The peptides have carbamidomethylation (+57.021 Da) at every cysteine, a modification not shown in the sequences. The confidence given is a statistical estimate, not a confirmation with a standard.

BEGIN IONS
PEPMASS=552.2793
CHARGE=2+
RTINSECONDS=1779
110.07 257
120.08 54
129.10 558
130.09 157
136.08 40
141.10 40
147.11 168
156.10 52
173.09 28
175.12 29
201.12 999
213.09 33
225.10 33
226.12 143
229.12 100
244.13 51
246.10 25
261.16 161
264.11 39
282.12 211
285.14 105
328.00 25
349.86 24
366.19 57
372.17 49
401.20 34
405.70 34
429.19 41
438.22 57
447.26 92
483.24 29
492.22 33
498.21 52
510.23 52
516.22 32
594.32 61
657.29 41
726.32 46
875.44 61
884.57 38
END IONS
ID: DIGSHFSVNK
Confidence in the match: 0.99
Modified residues: none | Elemental formula: C48H74N14O16 | Theoretical neutral mass: 1102.5407 Da | Intensity explained: 85% | Precursor neutral mass: 1102.544 Da | Stretches of unproven order: D1-I2, G3-S4, S7-V8
Fragment matches: y1 (147.11), y2 (261.16), y4 (447.26), y5 (594.32), y6^2 (366.19), y8 (875.44), y8^2 (438.22), b2 (229.12), b5 (510.23), b6 (657.29), y1-H2O (129.10), y1-NH3 (130.09), y2-NH3 (244.13), y7-NH3^2 (401.20), b5-H2O (492.22), b7-H2O (726.32), a2 (201.12), int(SH) (225.10), int(GSH-H2O) (264.11), int(GSH) (282.12), int(HF) (285.14), int(SHF) (372.17), int(GSHF) (429.19), immonium H (110.07), immonium F (120.08)

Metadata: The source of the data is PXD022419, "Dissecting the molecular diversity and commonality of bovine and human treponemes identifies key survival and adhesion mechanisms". Sample conditions: organism: Treponema pedis; material: cell pellet. Proteins were subjected to digestion with trypsin. The instrument was Q Exactive.